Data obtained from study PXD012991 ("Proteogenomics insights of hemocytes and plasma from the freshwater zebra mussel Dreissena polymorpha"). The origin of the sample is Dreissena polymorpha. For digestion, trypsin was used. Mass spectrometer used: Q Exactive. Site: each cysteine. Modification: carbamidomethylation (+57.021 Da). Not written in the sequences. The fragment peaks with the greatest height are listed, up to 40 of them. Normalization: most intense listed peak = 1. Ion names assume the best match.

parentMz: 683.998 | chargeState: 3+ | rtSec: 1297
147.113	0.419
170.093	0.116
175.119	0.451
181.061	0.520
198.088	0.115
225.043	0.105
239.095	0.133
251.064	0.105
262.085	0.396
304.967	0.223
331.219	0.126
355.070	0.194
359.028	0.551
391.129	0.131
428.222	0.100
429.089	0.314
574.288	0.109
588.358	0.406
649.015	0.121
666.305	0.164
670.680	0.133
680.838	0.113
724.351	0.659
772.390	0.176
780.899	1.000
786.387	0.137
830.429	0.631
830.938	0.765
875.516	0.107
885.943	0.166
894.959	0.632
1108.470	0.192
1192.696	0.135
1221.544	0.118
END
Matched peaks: 175.119 (y1+) | 331.219 (y2+) | 588.358 (y4+) | 574.288 (y9++) | 680.838 (y11++) | 724.351 (y12++) | 780.899 (y13++) | 830.429 (y14++) | 894.959 (y15++) | 262.085 (b2+) | 391.129 (b3+) | 772.390 (y13-NH3++) | 885.943 (y15-H2O++) | 198.088 (b2-CH4SO+)
Possible sequences:
1. NM(+15.99)EVISNVSYHGDKERR [almost certain]
PTMs: oxidation on M2
Calculated mass: 2048.9698 Da
Explained intensity: 52%
Bonds covered: 9 of 16
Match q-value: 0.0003
Order not shown by the fragments: N1-M2, N7-V8, S9-D13, K14-E15